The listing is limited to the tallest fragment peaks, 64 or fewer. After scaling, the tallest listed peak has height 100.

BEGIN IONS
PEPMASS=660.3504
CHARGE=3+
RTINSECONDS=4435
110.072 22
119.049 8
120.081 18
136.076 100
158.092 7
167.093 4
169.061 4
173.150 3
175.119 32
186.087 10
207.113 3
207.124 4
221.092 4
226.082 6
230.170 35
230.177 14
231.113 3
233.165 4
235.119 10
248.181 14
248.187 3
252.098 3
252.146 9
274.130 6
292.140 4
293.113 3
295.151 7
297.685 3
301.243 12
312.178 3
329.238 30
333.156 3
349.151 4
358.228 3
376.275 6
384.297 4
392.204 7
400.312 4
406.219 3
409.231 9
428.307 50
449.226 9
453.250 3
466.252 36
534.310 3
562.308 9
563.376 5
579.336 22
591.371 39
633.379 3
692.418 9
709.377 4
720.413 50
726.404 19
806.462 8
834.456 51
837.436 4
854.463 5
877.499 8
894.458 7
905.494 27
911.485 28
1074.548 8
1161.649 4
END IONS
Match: (+229.16)-VVYENAYGQFIGPHR [99%]
Calculated monoisotopic mass: 1978.0264 Da; Bonds covered: 14 of 14; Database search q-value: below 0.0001; Protein match: Thioredoxin reductase 1, cytoplasmic (TXNRD1, Q16881); Position in protein: 275-289; Observed mass: 1978.029 Da
Peak labels: imm. Y 136.076 | b5 834.456 | b4 720.413 | b2 428.307 | b3 591.371 | y4 466.252 | whole tag 230.170 | y1 175.119 | b1 329.238 | y8 911.485 | b6 905.494 | imm. H 110.072 | y5 579.336 | y6 726.404 | imm. F 120.081 | a1 301.243 | NA internal 186.087 | PH internal 235.119 | y5-NH3 562.308 | y4-NH3 449.226 | y3 409.231 | a4 692.418 | y9 1074.548 | a5 806.462 | a6 877.499 | y1-NH3 158.092 | y8-NH3 894.458 | y2-NH3 295.151 | y3-NH3 392.204 | y7 854.463 | a3 563.376 | GPH internal 292.140 | PH-CO internal 207.124 | a2 400.312 | YG internal 221.092 | NAY internal 349.151 | y6-NH3 709.377 | y7-NH3 837.436 | GQF internal 333.156 | y2 312.178 | YE internal 293.113

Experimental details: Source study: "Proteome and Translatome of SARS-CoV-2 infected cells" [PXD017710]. The sample material stems from Homo sapiens. Sample details: run type: fraction series; material: cells; fraction: 6. The peptides result from digestion with trypsin. The instrument in this experiment was Q Exactive HF; ions were fragmented by HCD.